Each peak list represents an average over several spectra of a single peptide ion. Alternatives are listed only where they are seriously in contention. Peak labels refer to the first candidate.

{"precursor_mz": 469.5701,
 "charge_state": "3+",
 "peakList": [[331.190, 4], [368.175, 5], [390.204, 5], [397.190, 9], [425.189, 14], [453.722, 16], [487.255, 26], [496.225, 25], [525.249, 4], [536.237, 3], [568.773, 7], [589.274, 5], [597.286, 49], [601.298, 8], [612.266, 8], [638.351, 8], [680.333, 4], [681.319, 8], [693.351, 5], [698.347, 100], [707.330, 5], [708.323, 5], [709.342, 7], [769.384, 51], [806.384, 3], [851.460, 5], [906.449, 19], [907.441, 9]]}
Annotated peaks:
368.175 → int. MVH
390.204 → y(3)
425.189 → int. GMVH
453.722 → y(8) 2+
487.255 → y(4)
568.773 → y(10) 2+
597.286 → y(11) 2+
601.298 → y(5)
680.333 → y(6)-H2O
681.319 → y(6)-NH3
698.347 → y(6)
709.342 → b(8)
769.384 → y(7)
806.384 → b(9)
906.449 → y(8)
907.441 → y(8) 13C
Potential peptides:
1) GGVGMVHAPNPTNR 0.99
Modified residues: none
Formula: C58H95N21O18S
Backbone bonds with an ion: 8 of 13

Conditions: Sampled organism(s): Zea mays. Method used for fragmentation: CID.